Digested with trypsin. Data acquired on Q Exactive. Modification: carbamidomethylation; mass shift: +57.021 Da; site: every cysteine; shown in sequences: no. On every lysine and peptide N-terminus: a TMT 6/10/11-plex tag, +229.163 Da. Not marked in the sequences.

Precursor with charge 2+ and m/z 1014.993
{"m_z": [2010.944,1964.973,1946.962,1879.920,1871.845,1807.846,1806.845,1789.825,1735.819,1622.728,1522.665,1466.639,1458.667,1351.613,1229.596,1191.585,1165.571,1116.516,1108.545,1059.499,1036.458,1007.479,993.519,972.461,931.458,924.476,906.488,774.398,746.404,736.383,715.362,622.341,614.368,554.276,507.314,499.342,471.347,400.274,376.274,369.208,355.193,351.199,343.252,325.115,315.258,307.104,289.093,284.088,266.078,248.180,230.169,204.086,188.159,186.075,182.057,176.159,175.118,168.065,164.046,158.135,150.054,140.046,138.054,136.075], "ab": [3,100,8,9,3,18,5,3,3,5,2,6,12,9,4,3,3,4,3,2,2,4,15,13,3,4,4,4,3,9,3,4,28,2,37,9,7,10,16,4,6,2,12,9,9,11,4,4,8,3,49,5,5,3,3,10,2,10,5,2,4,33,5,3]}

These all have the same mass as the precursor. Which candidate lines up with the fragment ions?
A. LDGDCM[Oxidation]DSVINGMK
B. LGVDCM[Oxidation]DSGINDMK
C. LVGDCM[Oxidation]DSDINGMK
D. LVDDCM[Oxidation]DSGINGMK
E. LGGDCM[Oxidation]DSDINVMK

It's B: LGVDCM[Oxidation]DSGINDMK.

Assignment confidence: confident, 99%
Interpreted peaks: {"230.169": "intact tag", "315.258": "a1", "343.252": "b1", "376.274": "y1", "400.274": "b2", "471.347": "a3", "499.342": "b3", "507.314": "y2", "614.368": "b4", "622.341": "y3", "736.383": "y4", "746.404": "a5", "774.398": "b5", "906.488": "y6", "972.461": "b7-CH4SO", "993.519": "y7", "1036.458": "b7", "1059.499": "b8-CH4SO", "1108.545": "y8", "1116.516": "b9-CH4SO", "1191.585": "y9-CH4SO", "1229.596": "b10-CH4SO", "1351.613": "y10-CH4SO", "1458.667": "b12-CH4SO", "1466.639": "y11-CH4SO", "1522.665": "b12", "1622.728": "y13-CH4SO"}